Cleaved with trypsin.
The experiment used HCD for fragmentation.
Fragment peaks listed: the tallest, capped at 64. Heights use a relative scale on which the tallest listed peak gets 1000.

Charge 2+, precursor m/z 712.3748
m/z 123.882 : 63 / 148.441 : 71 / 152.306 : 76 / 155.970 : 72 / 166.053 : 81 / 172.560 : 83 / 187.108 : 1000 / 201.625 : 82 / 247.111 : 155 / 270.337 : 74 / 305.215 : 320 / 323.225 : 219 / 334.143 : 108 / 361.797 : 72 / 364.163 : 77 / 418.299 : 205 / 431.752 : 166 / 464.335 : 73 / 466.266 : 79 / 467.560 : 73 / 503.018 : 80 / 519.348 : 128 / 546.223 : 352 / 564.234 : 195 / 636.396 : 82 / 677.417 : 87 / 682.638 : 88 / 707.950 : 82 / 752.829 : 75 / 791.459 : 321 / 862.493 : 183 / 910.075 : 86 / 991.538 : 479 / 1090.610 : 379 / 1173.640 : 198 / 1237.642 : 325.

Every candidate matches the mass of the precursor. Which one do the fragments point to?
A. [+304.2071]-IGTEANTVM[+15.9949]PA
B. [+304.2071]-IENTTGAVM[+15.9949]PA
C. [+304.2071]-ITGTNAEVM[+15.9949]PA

The answer is C.

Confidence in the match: 0.99
Peaks accounted for:
187.108	y2
334.143	y3
418.299	b1
519.348	b2
677.417	b4
791.459	b5
862.493	b6
991.538	b7
1090.610	b8
1237.642	b9
1173.640	b9-CH4SO
247.111	int(VM[+15.9949])
305.215	tag ion